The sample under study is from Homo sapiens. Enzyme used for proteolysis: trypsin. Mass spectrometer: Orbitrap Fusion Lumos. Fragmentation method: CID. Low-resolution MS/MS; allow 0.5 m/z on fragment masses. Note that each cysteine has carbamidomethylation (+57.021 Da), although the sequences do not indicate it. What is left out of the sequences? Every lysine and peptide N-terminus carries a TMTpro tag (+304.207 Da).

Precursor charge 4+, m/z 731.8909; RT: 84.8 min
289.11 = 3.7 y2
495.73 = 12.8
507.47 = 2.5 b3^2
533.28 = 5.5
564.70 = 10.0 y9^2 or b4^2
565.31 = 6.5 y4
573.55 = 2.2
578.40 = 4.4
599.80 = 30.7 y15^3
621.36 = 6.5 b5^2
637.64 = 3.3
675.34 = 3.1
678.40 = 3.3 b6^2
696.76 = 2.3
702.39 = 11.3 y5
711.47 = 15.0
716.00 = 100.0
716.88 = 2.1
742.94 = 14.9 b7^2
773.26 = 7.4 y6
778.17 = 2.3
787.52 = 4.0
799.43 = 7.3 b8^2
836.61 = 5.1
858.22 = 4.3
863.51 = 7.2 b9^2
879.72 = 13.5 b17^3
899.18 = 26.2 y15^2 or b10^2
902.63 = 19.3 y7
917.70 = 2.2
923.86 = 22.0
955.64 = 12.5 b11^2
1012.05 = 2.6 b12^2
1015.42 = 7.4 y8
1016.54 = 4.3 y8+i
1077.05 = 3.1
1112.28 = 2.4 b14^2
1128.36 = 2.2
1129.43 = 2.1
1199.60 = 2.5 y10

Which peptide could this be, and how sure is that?
M(+15.99)EKDLNELQALIEAHFENR
Match probability: 0.99
Competing matches: none in contention